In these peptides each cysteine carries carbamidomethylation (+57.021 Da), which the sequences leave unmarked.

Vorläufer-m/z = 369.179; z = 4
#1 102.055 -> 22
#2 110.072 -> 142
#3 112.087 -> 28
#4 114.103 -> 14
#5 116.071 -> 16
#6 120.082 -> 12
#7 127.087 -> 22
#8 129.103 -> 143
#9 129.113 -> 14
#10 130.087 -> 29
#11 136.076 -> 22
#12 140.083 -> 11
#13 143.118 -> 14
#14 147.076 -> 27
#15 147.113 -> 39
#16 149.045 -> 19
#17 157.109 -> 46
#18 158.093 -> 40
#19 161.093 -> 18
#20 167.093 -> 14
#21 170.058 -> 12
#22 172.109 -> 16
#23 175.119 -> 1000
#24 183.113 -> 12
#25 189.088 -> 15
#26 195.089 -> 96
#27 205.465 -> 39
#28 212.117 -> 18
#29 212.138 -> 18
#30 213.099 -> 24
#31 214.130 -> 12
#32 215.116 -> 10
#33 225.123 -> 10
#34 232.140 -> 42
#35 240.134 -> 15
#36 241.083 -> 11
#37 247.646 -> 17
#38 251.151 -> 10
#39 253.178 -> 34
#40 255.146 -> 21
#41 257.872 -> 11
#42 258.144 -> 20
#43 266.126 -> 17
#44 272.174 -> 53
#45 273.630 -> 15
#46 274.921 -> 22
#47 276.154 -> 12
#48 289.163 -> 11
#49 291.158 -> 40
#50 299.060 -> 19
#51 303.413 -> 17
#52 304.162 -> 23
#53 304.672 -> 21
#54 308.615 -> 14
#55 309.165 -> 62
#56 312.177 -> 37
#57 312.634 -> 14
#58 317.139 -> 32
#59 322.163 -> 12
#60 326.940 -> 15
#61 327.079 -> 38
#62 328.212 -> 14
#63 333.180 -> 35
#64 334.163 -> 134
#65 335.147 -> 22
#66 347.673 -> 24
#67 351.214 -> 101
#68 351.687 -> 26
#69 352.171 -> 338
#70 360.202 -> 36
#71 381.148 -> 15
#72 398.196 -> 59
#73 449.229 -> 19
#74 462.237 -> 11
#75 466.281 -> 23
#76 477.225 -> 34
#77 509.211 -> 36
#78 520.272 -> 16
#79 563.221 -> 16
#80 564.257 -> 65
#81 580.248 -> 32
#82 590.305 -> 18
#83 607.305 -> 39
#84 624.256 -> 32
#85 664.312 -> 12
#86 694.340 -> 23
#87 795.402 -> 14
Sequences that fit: {"HQDQAVTSSAHHR": "99%"}
Calculated monoisotopic mass: 1472.6869 Da | Explained intensity: 44% | Cleavages seen: 11 of 12 | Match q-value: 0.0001 | Source protein: Centrosomal protein of 170 kDa (CEP170, Q5SW79) | Protein's organism: Homo sapiens | Neutral mass: 1472.687 Da | Order not fixed by the main ion series: H1-Q2
Peaks accounted for:
ion	m/z
imm. H	110.07
imm. R-NH3	112.09
imm. R	129.11
y1-H2O	157.11
y1-NH3	158.09
TS-CO internal	161.09
y1	175.12
TS internal	189.09
y3++	225.12
b2	266.13
y5++	304.16
y2	312.18
y6++	347.67
b3	381.15
y7++	398.20
y3	449.23
b4	509.21
y4	520.27
b5-NH3	563.22
b5	580.25
y5	607.31
y6	694.34

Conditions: The biological material was derived from Homo sapiens. Sample details: material: anti-Flag immunoprecipitate from whole-cell lysate; extract: Flag affinity pull-down, SDS-PAGE gel bands. Digestion protease: trypsin. Spectra from Q Exactive HF, fragmentation method HCD.